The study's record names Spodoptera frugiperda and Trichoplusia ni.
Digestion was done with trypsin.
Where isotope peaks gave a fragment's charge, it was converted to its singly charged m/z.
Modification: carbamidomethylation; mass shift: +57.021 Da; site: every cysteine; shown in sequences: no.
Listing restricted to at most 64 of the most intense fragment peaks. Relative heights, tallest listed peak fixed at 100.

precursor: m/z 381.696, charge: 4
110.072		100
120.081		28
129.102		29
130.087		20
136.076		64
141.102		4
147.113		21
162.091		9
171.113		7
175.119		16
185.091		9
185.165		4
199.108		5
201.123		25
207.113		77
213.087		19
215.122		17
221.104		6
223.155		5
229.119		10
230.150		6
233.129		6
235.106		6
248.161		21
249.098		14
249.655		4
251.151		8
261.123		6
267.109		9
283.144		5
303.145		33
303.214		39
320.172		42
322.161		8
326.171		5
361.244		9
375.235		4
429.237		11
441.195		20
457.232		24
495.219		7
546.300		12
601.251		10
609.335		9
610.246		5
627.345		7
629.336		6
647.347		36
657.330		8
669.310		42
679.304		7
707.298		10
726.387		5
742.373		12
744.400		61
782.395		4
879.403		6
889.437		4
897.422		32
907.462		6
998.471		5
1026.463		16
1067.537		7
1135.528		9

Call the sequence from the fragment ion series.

The neutral mass of the precursor (m/z 381.696, 4+) is 1522.755 Da.

y ions, from the C-terminus, starting at water plus a proton (19.018):
y1 147.113: +128.095 = K
y2 248.161: +101.048 = T
y3 361.244: +113.083 = L/I
y5 627.345: +266.101 = maybe E + H; order not shown
y6 742.373: +115.028 = D
y? 1067.537: +325.164 = unidentified residues
The gap from the last y ion to the whole peptide (MH+) is 456.23, which corresponds to unidentified residues

From a start of one proton (1.007), the b ions read from the N-terminal end:
b2 320.172: +319.165 = maybe R + Y; order not shown
b3 457.232: +137.060 = H
b5 669.310: +212.078 = maybe D + P; order not shown
b6 782.395: +113.085 = L/I
b7 897.422: +115.027 = D
b8 1026.463: +129.041 = E

Joining the ladders at b 1026.463 and y 361.244: 137.06 = H

Putting the steps together: (319.165 Da)H(212.078 Da)LDEHLTK. This is not a full sequence. L stands for leucine or isoleucine, which have the same mass.

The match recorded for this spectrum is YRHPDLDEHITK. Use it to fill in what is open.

YR weighs 319.164, for the gap of 319.165.
PD weighs 212.080, for the gap of 212.078.
Calculated mass 1522.753 Da; observed 1522.755 Da.

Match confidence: confident, 99%
Assigned peaks: 110.07 [immonium H]; 129.10 [y1-18]; 130.09 [y1-17]; 136.08 [immonium Y]; 147.11 [y1]; 185.09 [internal PD-28]; 213.09 [internal PD]; 223.16 [internal HI-28]; 229.12 [b3^2]; 230.15 [y2-18]; 248.16 [y2]; 249.10 [internal EH-18]; 249.66 [y4^2]; 251.15 [internal HI]; 267.11 [internal EH]; 303.15 [b2-17]; 320.17 [b2]; 326.17 [internal PDL]; 361.24 [y3]; 429.24 [a3]; 441.20 [internal PDLD]; 457.23 [b3]; 495.22 [internal LDEH]; 609.34 [y5-18]; 627.35 [y5]; 669.31 [b5]; 707.30 [internal PDLDEH]; 742.37 [y6]; 782.40 [b6]; 879.40 [b7-18]; 897.42 [b7]; 998.47 [a8]; 1026.46 [b8]; 1067.54 [y9]